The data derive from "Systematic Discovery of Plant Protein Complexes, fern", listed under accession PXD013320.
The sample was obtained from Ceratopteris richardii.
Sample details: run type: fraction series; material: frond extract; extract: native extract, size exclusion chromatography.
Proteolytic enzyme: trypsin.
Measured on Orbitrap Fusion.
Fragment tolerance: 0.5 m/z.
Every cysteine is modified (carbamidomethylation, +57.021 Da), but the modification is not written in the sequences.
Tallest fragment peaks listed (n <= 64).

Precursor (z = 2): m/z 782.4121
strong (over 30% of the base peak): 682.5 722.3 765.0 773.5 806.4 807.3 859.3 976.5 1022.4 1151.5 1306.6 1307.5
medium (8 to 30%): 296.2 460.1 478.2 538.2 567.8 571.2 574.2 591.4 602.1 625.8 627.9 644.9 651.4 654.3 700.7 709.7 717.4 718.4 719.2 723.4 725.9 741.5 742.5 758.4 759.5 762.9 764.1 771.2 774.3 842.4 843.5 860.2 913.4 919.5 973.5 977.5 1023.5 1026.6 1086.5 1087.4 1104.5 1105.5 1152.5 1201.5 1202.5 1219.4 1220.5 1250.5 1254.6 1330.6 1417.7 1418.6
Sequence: ISLVEYHALNNYK
Chance of being right: 0.99
Elemental formula: C72H110N18O21 | Calculated monoisotopic mass: 1562.8093 Da | Error: +0.2 ppm | Protein's organism: Ceratopteris richardii | Residues the ladder does not order: none
Fragment ions: 296.2 -> b3-18, 538.2 -> y4, 625.8 -> y10(2+), 627.9 -> b11(2+), 651.4 -> y5, 682.5 -> y11(2+), 722.3 -> y6, 723.4 -> y6 M+1, 725.9 -> y12(2+), 773.5 -> precursor-18(2+), 842.4 -> b7, 843.5 -> b7 M+1, 859.3 -> y7, 860.2 -> y7 M+1, 913.4 -> b8, 1022.4 -> y8, 1023.5 -> y8 M+1, 1026.6 -> b9, 1151.5 -> y9, 1152.5 -> y9 M+1, 1250.5 -> y10, 1254.6 -> b11, 1417.7 -> b12, 1418.6 -> b12 M+1